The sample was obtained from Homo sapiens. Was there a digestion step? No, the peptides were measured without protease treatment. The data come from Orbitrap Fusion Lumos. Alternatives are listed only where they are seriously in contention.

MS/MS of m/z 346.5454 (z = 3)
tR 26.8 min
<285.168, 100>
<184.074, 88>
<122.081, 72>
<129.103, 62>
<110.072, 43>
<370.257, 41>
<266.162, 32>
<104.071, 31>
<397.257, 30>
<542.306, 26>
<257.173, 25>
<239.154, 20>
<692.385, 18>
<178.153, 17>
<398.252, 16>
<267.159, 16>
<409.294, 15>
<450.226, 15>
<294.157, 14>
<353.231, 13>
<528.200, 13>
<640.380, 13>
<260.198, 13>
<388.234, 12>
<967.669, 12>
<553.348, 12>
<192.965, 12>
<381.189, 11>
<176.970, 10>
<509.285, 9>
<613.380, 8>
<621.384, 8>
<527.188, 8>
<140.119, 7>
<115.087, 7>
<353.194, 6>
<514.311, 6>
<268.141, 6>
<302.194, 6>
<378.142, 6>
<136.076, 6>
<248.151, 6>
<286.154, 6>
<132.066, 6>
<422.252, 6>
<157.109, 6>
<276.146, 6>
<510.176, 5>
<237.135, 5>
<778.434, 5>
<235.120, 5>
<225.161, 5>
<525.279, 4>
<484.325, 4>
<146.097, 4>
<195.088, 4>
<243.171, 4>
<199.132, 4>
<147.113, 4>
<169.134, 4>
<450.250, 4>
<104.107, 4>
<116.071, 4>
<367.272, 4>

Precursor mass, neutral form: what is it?
Neutral mass = 3 × (m/z − 1.00728) = 1036.614 Da.

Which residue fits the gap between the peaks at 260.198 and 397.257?
With a residue mass of 137.059, histidine (H) matches the gap of 137.059.

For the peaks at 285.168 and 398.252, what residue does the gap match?
They sit 113.084 apart, and that matches leucine or isoleucine (L/I) (residue mass 113.084).

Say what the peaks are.
b2	285.17
imm(H)	110.07
a3	370.26
y3	397.26
b5	542.31
a2	257.17
b3	398.25
b2-18	267.16
internal-GVH	294.16
y6	640.38
y2	260.20
y5	553.35
internal-SGVH	381.19
a5	514.31
b2-17	268.14
internal-GVHK	422.25
b7	778.43
b5-17	525.28
y2-17	243.17
y3^2	199.13

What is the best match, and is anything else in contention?
RQISGVHKL
Match confidence: very high, 99%

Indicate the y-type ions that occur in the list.
y2, y3, y5 and y6.

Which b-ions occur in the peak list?
b2, b3, b5 and b7.